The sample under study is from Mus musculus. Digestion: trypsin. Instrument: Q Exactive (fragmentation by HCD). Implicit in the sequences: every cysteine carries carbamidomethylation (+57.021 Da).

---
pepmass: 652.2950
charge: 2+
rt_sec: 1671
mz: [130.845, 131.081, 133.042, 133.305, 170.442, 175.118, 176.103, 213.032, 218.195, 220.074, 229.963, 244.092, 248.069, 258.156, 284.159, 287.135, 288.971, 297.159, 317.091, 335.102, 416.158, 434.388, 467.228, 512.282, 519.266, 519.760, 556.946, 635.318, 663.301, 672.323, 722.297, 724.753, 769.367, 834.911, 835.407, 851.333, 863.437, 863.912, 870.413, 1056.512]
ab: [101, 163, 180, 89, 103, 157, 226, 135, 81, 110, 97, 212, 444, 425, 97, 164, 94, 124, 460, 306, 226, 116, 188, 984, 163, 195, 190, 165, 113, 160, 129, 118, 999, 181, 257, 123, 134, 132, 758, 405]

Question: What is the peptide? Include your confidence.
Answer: {"SCSVTPCPPNGK": "high, 99%"}

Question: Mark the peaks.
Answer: 133.042 is immonium C(cam), 220.074 is a2, 248.069 is b2, 317.091 is b3-H2O, 335.102 is b3, 416.158 is b4-H2O, 512.282 is y5, 519.760 is y10-H2O 2+, 769.367 is y7, 870.413 is y8, 1056.512 is y10

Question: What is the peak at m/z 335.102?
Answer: At m/z 335.102 the ion is b3, which denotes the first 3 residues (SCS), charge 1+.

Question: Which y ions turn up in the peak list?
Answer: y5, y7, y8 and y10.

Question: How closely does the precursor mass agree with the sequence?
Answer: The calculated m/z is 652.2921, so the error is +4.4 ppm.